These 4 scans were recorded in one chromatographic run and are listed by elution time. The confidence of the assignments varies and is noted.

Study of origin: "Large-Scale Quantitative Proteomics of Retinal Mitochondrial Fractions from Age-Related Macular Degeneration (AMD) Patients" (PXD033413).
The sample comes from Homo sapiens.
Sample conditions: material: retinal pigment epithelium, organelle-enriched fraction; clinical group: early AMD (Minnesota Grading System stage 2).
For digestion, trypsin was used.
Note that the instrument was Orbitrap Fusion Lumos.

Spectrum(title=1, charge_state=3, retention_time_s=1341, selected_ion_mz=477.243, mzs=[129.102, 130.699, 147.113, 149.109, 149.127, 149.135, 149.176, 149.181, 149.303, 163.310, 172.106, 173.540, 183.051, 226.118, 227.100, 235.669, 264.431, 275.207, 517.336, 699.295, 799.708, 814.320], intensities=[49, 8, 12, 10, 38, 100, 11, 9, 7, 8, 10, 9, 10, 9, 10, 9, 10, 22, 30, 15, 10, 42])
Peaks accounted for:
147.113  y1
275.207  y2
517.336  y4
699.295  b6
814.320  b7
129.102  y1-H2O
226.118  b4-H2O 2+
Sequence: KPENDDDVEIKK
Probability correct: 90%
Mods: none
Bonds covered: 5 of 11
Order not shown by the fragments: K1-D6, E9-I10

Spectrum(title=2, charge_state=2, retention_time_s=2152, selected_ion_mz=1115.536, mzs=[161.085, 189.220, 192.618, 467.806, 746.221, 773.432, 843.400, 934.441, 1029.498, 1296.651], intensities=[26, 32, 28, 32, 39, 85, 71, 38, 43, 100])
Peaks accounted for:
843.400  y8
1029.498  y10
1296.651  y13
934.441  b8
Sequence: TKEQFGQDGPISVHC[Carbamidomethyl]SAGVGR
Probability correct: 60%

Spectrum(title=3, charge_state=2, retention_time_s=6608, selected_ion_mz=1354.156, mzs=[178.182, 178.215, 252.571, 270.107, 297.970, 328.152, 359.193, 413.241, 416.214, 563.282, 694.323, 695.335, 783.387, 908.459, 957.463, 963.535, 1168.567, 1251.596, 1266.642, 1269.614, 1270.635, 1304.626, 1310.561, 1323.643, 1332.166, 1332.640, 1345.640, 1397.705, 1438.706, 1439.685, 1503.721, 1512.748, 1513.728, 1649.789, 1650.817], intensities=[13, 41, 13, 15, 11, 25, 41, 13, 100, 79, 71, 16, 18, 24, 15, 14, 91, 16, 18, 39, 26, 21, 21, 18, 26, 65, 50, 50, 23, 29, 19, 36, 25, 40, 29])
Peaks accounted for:
359.193  y3
416.214  y4
563.282  y5
694.323  y6
908.459  y8
1168.567  y10
1269.614  y11
1397.705  y12
1512.748  y13
1649.789  y14
328.152  b3
783.387  b7
1438.706  b12
1251.596  y11-H2O
1345.640  p-NH3 2+
270.107  internal GPD
Sequence: TPELNLDQFHDKTPYTIMFGPDK
Probability correct: 99%
Mods: none
Bonds covered: 12 of 22
Order not shown by the fragments: T1-E3, L4-D7, Q8-F9, P14-Y15, T16-I17, P21-K23

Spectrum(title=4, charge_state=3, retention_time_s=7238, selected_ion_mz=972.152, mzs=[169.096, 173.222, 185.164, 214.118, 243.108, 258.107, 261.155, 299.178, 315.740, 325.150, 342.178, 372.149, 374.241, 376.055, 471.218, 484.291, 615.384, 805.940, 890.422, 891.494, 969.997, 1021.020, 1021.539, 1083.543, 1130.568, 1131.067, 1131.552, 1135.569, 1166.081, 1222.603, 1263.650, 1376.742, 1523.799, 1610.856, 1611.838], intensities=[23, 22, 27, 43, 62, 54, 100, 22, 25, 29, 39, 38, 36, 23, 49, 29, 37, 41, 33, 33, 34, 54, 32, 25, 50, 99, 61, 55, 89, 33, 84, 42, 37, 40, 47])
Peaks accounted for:
261.155  y2
374.241  y3
615.384  y5
891.494  y7
1135.569  y9
1263.650  y10
1376.742  y11
1523.799  y12
1610.856  y13
805.940  y13 2+
969.997  y17 2+
1130.568  y20 2+
1166.081  y21 2+
1222.603  y22 2+
214.118  b2
342.178  b3
471.218  b4
484.291  y4-H2O
325.150  b3-NH3
243.108  internal NQ
258.107  internal QE
372.149  internal NQE
1131.067  y20 2+ isotope
Sequence: VNQELAGYTGGDVSFIKEDFELQLNK
Probability correct: 99%
Mods: none
Bonds covered: 15 of 25
Order not shown by the fragments: V1-N2, G7-T9, G10-V13, E18-D19, F20-E21, L22-Q23, N25-K26